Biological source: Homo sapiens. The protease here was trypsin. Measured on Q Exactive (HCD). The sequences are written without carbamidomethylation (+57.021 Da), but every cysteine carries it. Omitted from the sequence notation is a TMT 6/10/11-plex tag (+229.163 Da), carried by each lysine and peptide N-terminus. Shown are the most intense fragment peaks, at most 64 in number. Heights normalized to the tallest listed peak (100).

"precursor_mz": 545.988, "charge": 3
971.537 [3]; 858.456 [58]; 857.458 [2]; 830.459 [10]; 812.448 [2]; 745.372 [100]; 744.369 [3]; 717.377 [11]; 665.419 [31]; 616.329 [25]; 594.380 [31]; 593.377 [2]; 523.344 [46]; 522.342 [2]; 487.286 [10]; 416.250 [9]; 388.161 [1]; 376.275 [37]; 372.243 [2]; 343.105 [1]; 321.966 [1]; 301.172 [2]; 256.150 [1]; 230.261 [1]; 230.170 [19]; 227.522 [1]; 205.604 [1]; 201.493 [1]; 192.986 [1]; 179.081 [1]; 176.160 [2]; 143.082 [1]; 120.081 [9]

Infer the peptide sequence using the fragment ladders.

With m/z 545.988 and charge 3+, the precursor has a neutral mass of 1634.942 Da.

y ladder (C-terminus first), start = water + proton (19.018):
y1 376.275: +357.257 = K(+229.16)
y2 523.344: +147.069 = F
y3 594.380: +71.036 = A
y4 665.419: +71.039 = A
MH+ - last y ion: 970.53 = a gap that this step does not resolve

From the N-terminus, the b series, with one proton (1.007) as its origin:
b1 416.250: +415.243 = W with the terminal +229.16
b2 487.286: +71.036 = A
b3 616.329: +129.043 = E
b4 745.372: +129.043 = E
b5 858.456: +113.084 = L/I
b6 971.537: +113.081 = L/I

The peptide comes out as WAEELIAAFK, calculated mass 1634.944 Da. These steps cannot tell L from I.

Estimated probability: 99%
Matched peaks: 745.372 is b4, 858.456 is b5, 523.344 is y2, 376.275 is y1, 665.419 is y4, 594.380 is y3, 616.329 is b3, 230.170 is cleaved tag, 717.377 is a4, 830.459 is a5, 487.286 is b2, 416.250 is b1, 120.081 is immonium F, 971.537 is b6, 143.082 is internal AA